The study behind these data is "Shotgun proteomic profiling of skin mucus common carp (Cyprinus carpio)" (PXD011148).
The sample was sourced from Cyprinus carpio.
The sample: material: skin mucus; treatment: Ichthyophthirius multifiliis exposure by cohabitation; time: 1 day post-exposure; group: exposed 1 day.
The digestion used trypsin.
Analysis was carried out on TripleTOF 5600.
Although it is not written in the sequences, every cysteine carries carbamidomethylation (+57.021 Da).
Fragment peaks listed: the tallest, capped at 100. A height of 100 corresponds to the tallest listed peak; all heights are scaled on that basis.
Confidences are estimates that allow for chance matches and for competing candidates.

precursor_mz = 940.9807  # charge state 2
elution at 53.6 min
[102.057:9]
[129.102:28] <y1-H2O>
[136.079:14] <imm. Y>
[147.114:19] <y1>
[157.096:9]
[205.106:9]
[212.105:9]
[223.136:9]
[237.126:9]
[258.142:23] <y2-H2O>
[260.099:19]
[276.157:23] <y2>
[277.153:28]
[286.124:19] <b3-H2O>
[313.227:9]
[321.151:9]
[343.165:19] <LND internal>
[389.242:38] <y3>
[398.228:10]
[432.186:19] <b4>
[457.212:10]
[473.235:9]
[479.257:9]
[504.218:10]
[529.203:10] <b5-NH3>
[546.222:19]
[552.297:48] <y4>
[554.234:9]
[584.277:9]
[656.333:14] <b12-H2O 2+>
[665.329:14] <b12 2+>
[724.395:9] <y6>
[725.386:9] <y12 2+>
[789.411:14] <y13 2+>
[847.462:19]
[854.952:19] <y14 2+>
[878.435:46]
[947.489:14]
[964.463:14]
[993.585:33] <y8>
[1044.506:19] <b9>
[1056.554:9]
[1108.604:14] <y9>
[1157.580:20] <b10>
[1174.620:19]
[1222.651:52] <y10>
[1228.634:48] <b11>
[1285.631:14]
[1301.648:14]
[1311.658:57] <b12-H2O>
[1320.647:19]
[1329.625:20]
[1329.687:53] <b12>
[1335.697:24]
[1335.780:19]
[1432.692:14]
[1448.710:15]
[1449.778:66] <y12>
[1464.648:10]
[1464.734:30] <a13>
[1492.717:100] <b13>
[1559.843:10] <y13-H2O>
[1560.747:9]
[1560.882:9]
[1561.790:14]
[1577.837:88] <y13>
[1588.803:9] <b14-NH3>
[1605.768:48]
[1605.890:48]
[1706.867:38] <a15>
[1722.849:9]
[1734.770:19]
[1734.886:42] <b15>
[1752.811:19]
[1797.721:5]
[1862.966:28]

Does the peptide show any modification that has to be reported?
The answer is no.

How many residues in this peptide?
16 residues long.

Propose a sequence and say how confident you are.
ATMQNLNDRLATYLEK
How sure: 0.99